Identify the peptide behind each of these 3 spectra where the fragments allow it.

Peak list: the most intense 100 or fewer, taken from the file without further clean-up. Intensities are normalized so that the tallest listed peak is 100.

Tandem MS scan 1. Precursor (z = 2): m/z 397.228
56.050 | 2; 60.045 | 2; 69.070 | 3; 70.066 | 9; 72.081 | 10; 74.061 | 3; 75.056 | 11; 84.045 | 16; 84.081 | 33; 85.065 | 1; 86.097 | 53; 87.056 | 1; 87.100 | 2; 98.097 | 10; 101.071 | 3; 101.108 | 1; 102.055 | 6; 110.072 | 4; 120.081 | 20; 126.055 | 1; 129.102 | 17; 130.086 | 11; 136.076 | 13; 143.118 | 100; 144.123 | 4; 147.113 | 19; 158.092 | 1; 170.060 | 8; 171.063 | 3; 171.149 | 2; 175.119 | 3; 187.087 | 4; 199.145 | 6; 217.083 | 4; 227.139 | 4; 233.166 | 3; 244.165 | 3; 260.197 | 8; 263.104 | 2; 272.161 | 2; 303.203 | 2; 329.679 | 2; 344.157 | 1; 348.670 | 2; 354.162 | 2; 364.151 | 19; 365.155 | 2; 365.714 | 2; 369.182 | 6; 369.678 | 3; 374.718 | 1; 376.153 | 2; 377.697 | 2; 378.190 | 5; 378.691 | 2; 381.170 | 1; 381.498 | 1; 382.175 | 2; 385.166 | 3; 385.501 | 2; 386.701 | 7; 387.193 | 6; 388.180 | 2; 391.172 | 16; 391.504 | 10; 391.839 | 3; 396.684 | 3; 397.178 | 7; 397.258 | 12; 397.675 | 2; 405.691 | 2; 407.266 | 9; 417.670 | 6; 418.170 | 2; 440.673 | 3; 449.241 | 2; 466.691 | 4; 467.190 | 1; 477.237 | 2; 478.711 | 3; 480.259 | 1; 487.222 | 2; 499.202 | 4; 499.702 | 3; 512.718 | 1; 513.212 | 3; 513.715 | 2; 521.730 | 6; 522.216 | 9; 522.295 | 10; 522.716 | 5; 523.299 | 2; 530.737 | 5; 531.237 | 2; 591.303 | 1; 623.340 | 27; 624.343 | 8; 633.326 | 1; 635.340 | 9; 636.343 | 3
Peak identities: 147.113 y1+ | 260.197 y2+ | 522.295 y4+ | 623.340 y5+ | 272.161 b3+ | 129.102 y1-H2O+ | 130.086 y1-NH3+ | 143.118 a2+ | 244.165 a3+ | 263.104 internal-FD | 364.151 internal-TFD | 477.237 internal-TFDL | 74.061 immonium T | 84.081 immonium K-NH3 | 86.097 immonium L/I | 101.108 immonium K | 120.081 immonium F | 87.100 immonium L/I isotope | 144.123 a2+ isotope | 365.155 internal-TFD isotope | 523.299 y4+ isotope | 624.343 y5+ isotope
Candidate: IGTFDLK (35%); another sequence or form (65%)
Precursor neutral mass: 792.441 Da

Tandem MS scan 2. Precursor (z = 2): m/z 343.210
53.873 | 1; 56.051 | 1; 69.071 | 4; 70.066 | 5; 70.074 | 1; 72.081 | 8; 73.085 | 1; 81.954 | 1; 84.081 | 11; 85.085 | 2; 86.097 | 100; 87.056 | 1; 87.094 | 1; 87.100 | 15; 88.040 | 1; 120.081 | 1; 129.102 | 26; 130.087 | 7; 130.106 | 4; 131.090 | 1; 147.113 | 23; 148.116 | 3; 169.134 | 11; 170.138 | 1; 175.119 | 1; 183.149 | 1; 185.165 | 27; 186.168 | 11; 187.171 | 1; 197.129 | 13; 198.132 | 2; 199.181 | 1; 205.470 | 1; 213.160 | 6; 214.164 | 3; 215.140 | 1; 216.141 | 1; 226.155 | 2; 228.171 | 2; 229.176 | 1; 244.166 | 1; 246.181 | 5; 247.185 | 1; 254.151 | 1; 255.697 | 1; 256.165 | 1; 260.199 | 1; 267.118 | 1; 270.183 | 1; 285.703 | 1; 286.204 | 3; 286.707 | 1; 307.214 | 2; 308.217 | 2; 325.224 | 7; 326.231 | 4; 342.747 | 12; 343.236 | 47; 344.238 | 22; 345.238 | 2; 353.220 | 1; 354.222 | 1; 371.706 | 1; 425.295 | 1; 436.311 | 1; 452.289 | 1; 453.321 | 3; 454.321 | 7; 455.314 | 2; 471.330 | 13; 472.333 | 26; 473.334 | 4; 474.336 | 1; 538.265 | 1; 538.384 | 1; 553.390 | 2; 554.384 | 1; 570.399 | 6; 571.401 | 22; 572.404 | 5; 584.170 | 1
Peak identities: no ion series assigned
Candidate: not identified
Precursor neutral mass: 684.405 Da

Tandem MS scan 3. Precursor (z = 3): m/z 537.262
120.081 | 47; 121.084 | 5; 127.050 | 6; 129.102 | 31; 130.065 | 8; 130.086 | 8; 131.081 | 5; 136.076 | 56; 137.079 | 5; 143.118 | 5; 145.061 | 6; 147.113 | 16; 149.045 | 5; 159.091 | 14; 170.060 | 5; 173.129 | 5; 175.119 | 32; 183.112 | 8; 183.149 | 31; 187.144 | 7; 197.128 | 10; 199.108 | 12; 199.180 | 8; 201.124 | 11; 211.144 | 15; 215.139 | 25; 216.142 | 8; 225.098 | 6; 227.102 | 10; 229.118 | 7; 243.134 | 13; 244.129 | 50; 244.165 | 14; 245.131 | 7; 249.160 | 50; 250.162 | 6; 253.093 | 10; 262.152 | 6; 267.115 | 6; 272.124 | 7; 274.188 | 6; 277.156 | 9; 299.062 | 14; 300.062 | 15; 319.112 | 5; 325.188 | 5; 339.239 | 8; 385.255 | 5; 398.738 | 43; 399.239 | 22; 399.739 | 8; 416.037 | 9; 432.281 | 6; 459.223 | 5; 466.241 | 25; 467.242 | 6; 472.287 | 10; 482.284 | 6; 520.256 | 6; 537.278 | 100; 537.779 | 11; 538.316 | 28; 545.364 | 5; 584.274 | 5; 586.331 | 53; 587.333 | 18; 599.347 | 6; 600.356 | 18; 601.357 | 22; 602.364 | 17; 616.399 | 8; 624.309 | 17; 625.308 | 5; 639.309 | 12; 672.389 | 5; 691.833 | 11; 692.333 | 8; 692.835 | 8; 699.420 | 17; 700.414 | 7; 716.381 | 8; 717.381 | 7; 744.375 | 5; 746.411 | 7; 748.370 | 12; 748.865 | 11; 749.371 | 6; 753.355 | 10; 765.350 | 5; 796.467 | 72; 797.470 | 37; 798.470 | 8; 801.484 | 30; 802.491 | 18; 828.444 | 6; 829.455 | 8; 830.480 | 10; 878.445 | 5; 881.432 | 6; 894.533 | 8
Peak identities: no ion series assigned
Candidate: no reliable match
Precursor neutral mass: 1608.764 Da

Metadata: The sample derives from Homo sapiens. Recorded for this sample: material: cells; extract: anti-Flag immunoprecipitation. The proteins had been digested by trypsin. Fragment spectra were generated by HCD and measured on Q Exactive HF.